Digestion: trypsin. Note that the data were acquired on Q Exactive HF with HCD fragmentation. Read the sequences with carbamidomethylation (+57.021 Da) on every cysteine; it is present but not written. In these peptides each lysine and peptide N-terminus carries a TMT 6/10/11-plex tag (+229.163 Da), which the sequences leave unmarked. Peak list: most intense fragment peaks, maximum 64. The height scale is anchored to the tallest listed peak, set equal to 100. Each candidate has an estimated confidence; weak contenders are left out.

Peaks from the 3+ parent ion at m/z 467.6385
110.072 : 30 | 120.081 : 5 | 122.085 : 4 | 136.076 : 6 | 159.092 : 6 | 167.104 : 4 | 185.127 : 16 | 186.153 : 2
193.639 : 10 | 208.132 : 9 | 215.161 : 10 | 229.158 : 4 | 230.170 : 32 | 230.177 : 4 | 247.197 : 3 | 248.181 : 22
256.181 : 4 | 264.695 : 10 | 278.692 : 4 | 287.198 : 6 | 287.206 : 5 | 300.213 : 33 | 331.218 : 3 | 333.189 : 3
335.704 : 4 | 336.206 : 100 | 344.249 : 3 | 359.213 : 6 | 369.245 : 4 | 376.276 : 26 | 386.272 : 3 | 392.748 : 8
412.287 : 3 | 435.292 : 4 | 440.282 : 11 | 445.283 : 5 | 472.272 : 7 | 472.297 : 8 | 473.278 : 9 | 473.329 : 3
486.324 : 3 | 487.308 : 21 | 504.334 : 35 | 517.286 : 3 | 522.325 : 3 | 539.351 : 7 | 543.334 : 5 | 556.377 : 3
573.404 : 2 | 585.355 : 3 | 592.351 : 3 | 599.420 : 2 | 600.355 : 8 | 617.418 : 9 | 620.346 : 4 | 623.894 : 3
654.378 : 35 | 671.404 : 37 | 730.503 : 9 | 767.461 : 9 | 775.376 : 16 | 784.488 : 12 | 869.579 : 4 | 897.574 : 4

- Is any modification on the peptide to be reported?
  No, none to report.

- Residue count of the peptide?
  8 residues in total.

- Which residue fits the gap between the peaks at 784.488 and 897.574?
  Gap of 113.086 observed, consistent with residue mass 113.084 for leucine or isoleucine (L/I).

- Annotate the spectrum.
    376.276 y1 +K
  504.334 y2 +Q
  617.418 y3 +I
  730.503 y4 +L
  386.272 b1 +R
  193.639 b1^2
  229.158 b2^2 +A
  556.377 b3 +V
  278.692 b3^2
  671.404 b4 +D
  336.206 b4^2
  784.488 b5 +L
  392.748 b5^2
  897.574 b6 +I
  486.324 y2-H2O
  487.308 y2-NH3
  440.282 b2-NH3
  539.351 b3-NH3
  654.378 b4-NH3
  767.461 b5-NH3
  869.579 a6
  230.170 tag ion

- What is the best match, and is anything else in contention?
  RAVDLIQK
Estimated confidence: confident, 99%
Lower-ranked matches: nothing close